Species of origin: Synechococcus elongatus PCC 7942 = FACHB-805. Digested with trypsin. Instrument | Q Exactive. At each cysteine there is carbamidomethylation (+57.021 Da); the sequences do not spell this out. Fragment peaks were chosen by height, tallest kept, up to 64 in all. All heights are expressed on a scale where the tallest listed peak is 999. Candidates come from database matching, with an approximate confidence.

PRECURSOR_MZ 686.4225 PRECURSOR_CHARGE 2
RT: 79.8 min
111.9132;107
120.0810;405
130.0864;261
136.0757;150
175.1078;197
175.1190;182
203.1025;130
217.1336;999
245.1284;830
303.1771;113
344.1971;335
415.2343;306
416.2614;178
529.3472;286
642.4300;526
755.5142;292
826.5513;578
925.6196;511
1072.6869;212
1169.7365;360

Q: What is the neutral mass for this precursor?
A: 1370.830 Da, which is the difference m/z − 1.00728 multiplied by 2.

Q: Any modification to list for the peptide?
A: Negative.

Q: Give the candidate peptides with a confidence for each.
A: TTPFVAILLLAGR (confident, 99%)

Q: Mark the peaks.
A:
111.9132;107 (none)
120.0810;405 (Imm-F)
130.0864;261 (none)
136.0757;150 (none)
175.1078;197 (a2+)
175.1190;182 (y1+)
203.1025;130 (b2+)
217.1336;999 (int(PF-CO))
245.1284;830 (int(PF))
303.1771;113 (y3+)
344.1971;335 (int(PFV))
415.2343;306 (int(PFVA))
416.2614;178 (y4+)
529.3472;286 (y5+)
642.4300;526 (y6+)
755.5142;292 (y7+)
826.5513;578 (y8+)
925.6196;511 (y9+)
1072.6869;212 (y10+)
1169.7365;360 (y11+)

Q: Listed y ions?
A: y1, y3, y4, y5, y6, y7, y8, y9, y10 and y11.

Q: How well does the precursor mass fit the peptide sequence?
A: Using the theoretical m/z of 686.4216, one obtains an error of +1.4 ppm.